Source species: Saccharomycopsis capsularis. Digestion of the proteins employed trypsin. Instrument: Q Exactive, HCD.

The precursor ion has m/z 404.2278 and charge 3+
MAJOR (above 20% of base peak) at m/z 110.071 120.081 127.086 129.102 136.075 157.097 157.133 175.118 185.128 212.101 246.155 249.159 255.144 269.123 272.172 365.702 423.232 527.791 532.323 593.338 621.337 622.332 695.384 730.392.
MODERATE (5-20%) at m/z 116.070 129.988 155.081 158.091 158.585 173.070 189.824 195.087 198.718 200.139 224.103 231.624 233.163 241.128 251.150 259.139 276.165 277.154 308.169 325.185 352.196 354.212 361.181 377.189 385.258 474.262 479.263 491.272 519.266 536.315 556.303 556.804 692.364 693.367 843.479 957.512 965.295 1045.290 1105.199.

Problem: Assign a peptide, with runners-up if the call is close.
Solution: VGPNLHGIFTR
Certainty: confident
Next best: n/a

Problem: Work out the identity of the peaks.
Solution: [(110.071, "imm. H"), (120.081, "imm. F"), (129.102, "a2"), (157.097, "b2"), (158.091, "y1-17"), (175.118, "y1"), (259.139, "y2-17"), (269.123, "int GPN"), (276.165, "y2"), (308.169, "int LHG"), (325.185, "int PNL"), (352.196, "y9^3+"), (365.702, "y6^2+"), (423.232, "y3"), (479.263, "y8^2+"), (519.266, "int PNLHG"), (527.791, "y9^2+"), (536.315, "y4"), (556.303, "y10^2+"), (556.804, "y10^2+ M+1"), (593.338, "y5"), (730.392, "y6"), (843.479, "y7"), (957.512, "y8")]